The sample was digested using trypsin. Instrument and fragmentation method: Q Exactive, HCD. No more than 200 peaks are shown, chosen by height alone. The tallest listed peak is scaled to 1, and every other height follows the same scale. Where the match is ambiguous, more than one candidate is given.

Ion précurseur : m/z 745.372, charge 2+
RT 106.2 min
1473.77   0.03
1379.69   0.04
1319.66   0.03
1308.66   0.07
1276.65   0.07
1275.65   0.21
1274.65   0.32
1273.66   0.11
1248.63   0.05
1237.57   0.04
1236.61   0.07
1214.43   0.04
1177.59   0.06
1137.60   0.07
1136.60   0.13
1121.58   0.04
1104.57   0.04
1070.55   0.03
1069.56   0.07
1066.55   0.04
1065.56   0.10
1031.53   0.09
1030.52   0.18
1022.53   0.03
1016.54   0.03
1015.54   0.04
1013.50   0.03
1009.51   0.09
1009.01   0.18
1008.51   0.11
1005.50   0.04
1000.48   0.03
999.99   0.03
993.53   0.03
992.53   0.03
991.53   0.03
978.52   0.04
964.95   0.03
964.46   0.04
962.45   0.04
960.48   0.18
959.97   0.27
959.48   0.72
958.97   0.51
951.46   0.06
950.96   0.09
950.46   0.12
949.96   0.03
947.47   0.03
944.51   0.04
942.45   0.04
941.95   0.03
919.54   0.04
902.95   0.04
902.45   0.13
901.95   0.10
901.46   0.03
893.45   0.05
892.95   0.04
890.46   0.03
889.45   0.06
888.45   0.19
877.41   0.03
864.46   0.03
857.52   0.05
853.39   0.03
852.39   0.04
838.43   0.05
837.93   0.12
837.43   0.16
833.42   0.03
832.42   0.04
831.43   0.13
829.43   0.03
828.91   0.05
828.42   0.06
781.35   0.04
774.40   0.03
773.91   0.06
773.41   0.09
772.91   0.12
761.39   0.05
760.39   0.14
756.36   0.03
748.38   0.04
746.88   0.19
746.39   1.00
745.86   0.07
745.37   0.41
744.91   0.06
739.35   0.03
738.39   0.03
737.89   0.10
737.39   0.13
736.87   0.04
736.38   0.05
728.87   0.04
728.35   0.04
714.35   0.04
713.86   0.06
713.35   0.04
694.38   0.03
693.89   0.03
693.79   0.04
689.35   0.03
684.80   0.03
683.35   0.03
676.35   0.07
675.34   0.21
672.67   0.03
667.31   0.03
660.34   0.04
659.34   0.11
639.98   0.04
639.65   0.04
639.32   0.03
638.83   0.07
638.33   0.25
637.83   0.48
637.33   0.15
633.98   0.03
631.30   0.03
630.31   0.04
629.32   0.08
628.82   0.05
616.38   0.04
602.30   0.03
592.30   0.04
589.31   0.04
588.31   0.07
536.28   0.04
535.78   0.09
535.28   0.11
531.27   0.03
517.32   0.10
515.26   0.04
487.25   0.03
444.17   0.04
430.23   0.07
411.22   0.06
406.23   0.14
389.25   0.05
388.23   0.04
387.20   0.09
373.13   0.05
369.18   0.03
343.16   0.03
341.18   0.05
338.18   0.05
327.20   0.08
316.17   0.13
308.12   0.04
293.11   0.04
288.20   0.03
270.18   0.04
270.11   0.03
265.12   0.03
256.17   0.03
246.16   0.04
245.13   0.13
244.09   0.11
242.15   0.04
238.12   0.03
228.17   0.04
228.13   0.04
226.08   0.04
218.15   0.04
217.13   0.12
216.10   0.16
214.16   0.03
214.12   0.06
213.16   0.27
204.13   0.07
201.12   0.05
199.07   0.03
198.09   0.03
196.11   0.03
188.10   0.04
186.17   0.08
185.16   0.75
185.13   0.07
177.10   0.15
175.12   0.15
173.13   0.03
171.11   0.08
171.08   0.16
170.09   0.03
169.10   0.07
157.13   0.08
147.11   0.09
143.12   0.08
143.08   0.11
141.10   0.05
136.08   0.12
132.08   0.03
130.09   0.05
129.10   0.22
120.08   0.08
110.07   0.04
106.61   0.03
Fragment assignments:
120.08,immonium F
175.12,y1
188.10,a2
198.09,b2-H2O
214.12,int(AAA)
216.10,b2
246.16,y2
316.17,int(PFA)
343.16,int(AAEA)
387.20,int(PFAA)
388.23,y4
515.26,int(PFAAQ)
588.31,y6
589.31,y12^2+
628.82,y13-H2O^2+
629.32,y13-NH3^2+
637.83,y13^2+
638.33,y13^2+ isotope
638.83,y13^2+ 2nd isotope
659.34,y7
660.34,y7 isotope
745.37,prec^2+
760.39,y8
888.45,y9
889.45,y9 isotope
890.46,y9 2nd isotope
1013.50,y11-NH3
1030.52,y11
1031.53,y11 isotope
1177.59,y12
1274.65,y13
1275.65,y13 isotope
1276.65,y13 2nd isotope
Ranking:
1. [Carbamidomethyl]-GTPFAAQTAAEAAAR 0.70